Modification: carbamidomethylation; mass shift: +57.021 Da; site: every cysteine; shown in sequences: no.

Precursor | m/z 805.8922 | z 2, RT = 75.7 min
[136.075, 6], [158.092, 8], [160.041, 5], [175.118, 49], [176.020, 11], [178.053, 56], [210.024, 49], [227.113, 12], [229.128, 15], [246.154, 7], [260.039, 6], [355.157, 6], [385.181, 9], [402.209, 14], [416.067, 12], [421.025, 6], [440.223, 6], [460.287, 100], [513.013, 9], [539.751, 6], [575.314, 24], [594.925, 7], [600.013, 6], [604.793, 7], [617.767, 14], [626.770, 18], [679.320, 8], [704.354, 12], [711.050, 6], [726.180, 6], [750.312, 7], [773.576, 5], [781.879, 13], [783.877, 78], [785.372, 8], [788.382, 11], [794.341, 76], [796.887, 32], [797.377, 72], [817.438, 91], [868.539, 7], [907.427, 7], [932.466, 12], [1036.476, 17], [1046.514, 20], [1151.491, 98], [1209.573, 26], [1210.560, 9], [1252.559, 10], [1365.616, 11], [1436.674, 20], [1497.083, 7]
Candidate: TGSRYNDLEDTLAR
Reliability: 0.99
Mods: none; Chemical formula: C66H107N21O26; Precursor mass error: +0.1 ppm; Matched intensity: 68%; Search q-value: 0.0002; Measured neutral mass: 1609.770 Da
Fragment ions: 136.075 -> imm(Y), 158.092 -> y1-NH3, 175.118 -> y1, 229.128 -> y2-NH3, 246.154 -> y2, 385.181 -> b4-NH3, 402.209 -> b4, 460.287 -> y4, 575.314 -> y5, 617.767 -> b11-H2O^2+, 626.770 -> b11^2+, 679.320 -> b6, 704.354 -> y6, 794.341 -> b7, 796.887 -> precursor-H2O^2+, 797.377 -> precursor-NH3^2+, 817.438 -> y7, 907.427 -> b8, 932.466 -> y8, 1036.476 -> b9, 1046.514 -> y9, 1151.491 -> b10, 1209.573 -> y10, 1252.559 -> b11, 1365.616 -> b12, 1436.674 -> b13

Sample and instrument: The sample comes from Arabidopsis thaliana. Sample details: material: flowers, immunoprecipitated. Protease used: trypsin. MS used: Q Exactive.